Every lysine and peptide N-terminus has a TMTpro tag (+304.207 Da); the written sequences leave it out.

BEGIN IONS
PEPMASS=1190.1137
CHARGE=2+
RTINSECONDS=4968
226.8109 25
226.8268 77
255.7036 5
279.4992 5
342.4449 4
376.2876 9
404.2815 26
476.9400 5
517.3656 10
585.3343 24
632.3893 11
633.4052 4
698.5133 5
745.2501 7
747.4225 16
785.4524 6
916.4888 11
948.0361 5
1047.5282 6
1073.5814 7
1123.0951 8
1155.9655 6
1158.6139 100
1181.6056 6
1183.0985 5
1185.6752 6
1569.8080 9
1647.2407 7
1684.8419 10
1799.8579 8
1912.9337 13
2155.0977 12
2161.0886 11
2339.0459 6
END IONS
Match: VIDDEGNM[Oxidation]LGVMTVPEALR
Assignment confidence: 98%
Modifications: oxidation on M8 | Chemical formula: C95[13C]7H172N24[15N]2O34S2 | Calculated mass: 2378.2146 Da | Share of listed intensity explained: 28% | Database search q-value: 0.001 | Protein: Translation initiation factor IF-3 (infC, A0A1Z3N990) | Location: 14-32 | Protein's organism: Bdellovibrio bacteriovorus | Measured neutral mass: 2378.213 Da
Explained peaks:
ion	m/z
a1	376.2876
b1	404.2815
b2	517.3656
y5	585.3343
b3	632.3893
b4	747.4225
y7	785.4524
y8	916.4888
b7	1047.5282
precursor-17^2	1181.6056
y11	1185.6752

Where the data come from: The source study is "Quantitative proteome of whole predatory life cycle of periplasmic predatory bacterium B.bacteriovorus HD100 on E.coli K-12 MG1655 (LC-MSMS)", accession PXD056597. Derived from Bdellovibrio bacteriovorus HD100. Conditions of this sample: strain: HD100 and K-12 MG1655; material: cell pellet; genotype: wild type; medium: Ca/HEPES buffer. Peptides were generated by digestion with trypsin. Spectra were acquired on Orbitrap Fusion Lumos.